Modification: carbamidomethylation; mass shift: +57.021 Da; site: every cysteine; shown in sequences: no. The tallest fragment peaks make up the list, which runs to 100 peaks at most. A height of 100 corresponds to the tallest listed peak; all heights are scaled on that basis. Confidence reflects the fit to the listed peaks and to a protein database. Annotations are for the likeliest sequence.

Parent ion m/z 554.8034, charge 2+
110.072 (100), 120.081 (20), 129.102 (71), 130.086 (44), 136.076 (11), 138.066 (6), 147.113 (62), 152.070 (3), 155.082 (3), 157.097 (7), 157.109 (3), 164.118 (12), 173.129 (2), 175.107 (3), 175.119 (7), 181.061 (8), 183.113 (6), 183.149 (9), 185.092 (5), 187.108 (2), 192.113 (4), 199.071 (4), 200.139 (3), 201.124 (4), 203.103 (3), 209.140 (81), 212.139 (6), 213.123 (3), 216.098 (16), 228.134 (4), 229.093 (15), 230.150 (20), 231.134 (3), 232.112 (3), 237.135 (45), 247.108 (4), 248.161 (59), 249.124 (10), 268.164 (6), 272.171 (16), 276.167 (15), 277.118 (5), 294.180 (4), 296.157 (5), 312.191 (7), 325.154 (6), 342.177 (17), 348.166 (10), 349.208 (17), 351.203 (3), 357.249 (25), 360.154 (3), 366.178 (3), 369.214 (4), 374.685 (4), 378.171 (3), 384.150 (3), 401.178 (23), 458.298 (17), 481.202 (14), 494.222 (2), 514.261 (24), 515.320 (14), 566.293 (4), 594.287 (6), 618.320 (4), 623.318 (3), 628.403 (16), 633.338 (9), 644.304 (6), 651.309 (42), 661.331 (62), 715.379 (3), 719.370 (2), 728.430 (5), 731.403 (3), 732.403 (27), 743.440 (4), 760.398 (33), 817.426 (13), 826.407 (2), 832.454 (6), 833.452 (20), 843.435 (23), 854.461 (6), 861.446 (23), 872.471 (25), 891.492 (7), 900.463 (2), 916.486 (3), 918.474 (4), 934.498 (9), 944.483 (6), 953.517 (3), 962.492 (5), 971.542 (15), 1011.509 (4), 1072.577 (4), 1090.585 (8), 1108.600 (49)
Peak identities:
H immonium 110.072
a2 209.140
y1-H2O 129.102
y1 147.113
y2 248.161
parent 1108.600
b2 237.135
y1-NH3 130.086
b6 651.309
y8 872.471
b8-H2O 843.435
b8 861.446
y2-H2O 230.150
a8 833.452
y4 458.298
y6 628.403
y9 971.542
y5 515.320
b4 481.202
b3-H2O 348.166
a9 934.498
internal PLT 312.191
y8-H2O 854.461
b5 594.287
internal LGP 268.164
b9-H2O 944.483
b9 962.492
a5 566.293
internal PLT-H2O 294.180
b7 2+ 374.685
internal GPLT 369.214
internal GP 155.082
a6 623.318
b3 366.178
y2-NH3 231.134
Proposed sequence: HVEDLGPLTK
P(correct): 0.99
Bonds covered: 9 of 9
Order not shown by the fragments: none

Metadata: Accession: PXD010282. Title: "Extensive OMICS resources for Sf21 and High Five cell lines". Species in the dataset: Spodoptera frugiperda and Trichoplusia ni. The sample: strain: Sf21; material: cells; extract: tryptic peptides, high pH reversed-phase prefractionated; method: MaxQuant Andromeda peak list, HCD FTMS. Proteolytic enzyme: trypsin. Charge deconvolution was applied to those fragments whose charge was readable.